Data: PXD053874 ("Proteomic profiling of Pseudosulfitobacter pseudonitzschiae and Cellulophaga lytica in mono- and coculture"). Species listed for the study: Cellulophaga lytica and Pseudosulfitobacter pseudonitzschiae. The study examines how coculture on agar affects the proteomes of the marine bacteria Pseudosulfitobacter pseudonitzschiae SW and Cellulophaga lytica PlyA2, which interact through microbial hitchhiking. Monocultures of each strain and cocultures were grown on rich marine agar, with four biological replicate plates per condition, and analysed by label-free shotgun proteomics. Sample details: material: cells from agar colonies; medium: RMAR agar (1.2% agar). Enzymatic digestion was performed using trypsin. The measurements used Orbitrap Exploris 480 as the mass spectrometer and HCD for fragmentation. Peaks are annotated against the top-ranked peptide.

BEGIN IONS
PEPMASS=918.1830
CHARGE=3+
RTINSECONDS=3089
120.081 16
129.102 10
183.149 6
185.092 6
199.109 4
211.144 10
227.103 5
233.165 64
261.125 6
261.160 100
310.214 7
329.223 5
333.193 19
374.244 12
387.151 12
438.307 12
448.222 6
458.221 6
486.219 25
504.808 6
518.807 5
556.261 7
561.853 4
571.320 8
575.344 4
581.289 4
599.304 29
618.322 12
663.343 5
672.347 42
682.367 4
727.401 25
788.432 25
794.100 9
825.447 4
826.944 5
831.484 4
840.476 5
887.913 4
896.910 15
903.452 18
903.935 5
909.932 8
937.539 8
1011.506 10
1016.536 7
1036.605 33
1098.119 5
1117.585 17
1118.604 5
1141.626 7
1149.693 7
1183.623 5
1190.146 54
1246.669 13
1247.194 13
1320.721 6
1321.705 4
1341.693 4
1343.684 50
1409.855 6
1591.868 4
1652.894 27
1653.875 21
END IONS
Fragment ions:
ion	m/z
immonium F	120.081
y1-18	129.102
int LP-28	183.149
int PS	185.092
int PE-28	199.109
int LP	211.144
int PE	227.103
a2	233.165
b2	261.160
int PIV	310.214
y2	333.193
b3	374.244
int PSSD	387.151
int VLKP	438.307
y3	448.222
int PSSDV	486.219
int PETLD	556.261
int PSSDVL	599.304
y5	618.322
y12-18^2	663.343
y12^2	672.347
y7	788.432
y15^2	826.944
y8	903.452
y9	1016.536
y20^2	1098.119
y10	1117.585
y21^2	1141.626
y22^2	1190.146
y23^2	1246.669
y12	1343.684
b13	1409.855
y15	1652.894
Best match: FLLPSSDVLKPIVPETLDGLGLDWK
Conf.: 0.99
Modifications: none
Mass error: +6.3 ppm
Matched intensity: 72%
Bond coverage: 13 of 24
Stretches of unproven order: F1-L2, S6-K10, P11-V13, P14-E15, G19-L20, G21-L22, W24-K25